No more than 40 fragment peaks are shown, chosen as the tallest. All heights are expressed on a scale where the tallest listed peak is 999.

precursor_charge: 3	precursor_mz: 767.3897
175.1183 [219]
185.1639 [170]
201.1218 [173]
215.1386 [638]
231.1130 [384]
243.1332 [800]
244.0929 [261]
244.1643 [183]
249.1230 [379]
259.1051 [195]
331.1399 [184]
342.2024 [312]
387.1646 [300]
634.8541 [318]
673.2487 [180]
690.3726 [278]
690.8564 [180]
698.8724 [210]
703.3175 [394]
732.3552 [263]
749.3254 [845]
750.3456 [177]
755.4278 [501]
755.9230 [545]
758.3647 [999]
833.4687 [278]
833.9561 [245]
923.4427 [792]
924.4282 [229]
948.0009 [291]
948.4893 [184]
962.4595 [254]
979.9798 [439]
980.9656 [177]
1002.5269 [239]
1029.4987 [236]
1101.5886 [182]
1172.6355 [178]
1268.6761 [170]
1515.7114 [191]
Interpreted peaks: y6 at 732.36; y13 at 1515.71; y13 2+ at 758.36; y16 2+ +GC(+57.02)L at 923.44; y17 2+ +I at 979.98; y18 2+ +V at 1029.50; b2 +EL at 243.13; b3 +V at 342.20; a2 at 215.14; internal IGC(+57.02) at 331.14
ID: ELVIGC(+57.02)LPQESKDVPEMVEK
Confidence: very likely
Chemical formula: C99H166N24O34S2 | Protein: Uncharacterized protein (PSYICH_LOCUS2493, A0A9P0CHA6) | Location: 106-125 | Taxon: Psylliodes chrysocephalus | Precursor neutral mass: 2299.147 Da | Order taken from the database: E1-L2, G5-L7, P8-V14, P15-K20

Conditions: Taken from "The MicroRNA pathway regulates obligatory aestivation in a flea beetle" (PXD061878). Sample from Psylliodes chrysocephalus. Recorded for this sample: material: whole body, adult females (pool of 4). The enzyme used for digestion was trypsin. The spectra come from Q Exactive, and fragmentation was by HCD.